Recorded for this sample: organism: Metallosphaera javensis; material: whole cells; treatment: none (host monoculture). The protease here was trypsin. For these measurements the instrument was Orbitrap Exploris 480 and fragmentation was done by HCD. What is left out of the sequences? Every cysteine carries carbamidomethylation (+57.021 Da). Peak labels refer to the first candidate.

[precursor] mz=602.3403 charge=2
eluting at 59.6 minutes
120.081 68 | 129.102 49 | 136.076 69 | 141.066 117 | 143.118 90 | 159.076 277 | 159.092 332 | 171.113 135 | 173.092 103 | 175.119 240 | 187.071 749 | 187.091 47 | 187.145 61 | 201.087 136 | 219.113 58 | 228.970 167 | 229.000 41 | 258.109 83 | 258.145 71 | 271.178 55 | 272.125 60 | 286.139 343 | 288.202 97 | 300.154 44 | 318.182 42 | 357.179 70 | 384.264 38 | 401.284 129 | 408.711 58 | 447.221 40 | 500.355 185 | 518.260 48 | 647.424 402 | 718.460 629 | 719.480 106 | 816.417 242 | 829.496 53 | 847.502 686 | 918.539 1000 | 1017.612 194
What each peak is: 918.54 y8; 187.07 b2; 847.50 y7; 718.46 y6; 647.42 y5; 286.14 b3; 159.08 a2; 175.12 y1; 1017.61 y9; 500.36 y4; 201.09 internal-AE; 171.11 internal-VA; 401.28 y3; 173.09 internal-AE-CO; 288.20 y2; 143.12 internal-VA-CO; 258.15 a3; 357.18 b4; 120.08 immonium F; 272.13 internal-AEA; 219.11 internal-AF; 271.18 y2-NH3; 829.50 y7-H2O; 300.15 internal-EVA; 318.18 internal-AFV; 447.22 internal-EAFV; 384.26 y3-NH3
Proposed sequence: GEVAEAFVILR
How sure: almost certain, 99%
PTMs: none; Precursor mass error: +0.1 ppm; Matched intensity: 81%; Bond coverage: 9 of 10; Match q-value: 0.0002; Observed mass: 1202.666 Da; Order taken from the database: G1-E2